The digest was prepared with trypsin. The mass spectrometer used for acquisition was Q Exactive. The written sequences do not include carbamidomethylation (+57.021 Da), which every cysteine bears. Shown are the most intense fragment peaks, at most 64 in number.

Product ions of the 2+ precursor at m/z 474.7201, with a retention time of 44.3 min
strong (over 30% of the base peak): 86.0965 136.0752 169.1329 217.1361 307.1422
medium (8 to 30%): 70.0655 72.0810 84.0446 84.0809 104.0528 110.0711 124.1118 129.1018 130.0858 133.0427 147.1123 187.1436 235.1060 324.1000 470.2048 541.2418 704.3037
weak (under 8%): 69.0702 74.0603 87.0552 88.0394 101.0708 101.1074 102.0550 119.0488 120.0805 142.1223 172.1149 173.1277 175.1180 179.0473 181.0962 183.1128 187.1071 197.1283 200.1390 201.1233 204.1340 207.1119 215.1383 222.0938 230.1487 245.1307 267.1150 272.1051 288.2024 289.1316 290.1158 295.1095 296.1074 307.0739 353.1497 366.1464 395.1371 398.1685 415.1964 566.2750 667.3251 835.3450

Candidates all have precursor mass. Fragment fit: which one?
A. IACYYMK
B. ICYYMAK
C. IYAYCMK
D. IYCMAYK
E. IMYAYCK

(E)
b and y ions that find a matching peak: 2 for A, 2 for B, 2 for C, 2 for D and 7 for E.

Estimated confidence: 99%
Annotation: 84.0809 -> K-NH3 immonium | 86.0965 -> L/I immonium | 101.1074 -> K immonium | 104.0528 -> M immonium | 129.1018 -> y1-H2O | 130.0858 -> y1-NH3 | 133.0427 -> C(cam) immonium | 136.0752 -> Y immonium | 147.1123 -> y1 | 207.1119 -> int. YA-CO | 217.1361 -> a2 | 235.1060 -> int. YA | 245.1307 -> b2 | 267.1150 -> int. MY-CO | 289.1316 -> y2-H2O | 290.1158 -> y2-NH3 | 295.1095 -> int. MY | 296.1074 -> int. YC-CO | 307.1422 -> y2 | 324.1000 -> int. YC | 366.1464 -> int. MYA | 395.1371 -> int. AYC | 398.1685 -> int. YAY | 470.2048 -> y3 | 541.2418 -> y4 | 704.3037 -> y5 | 835.3450 -> y6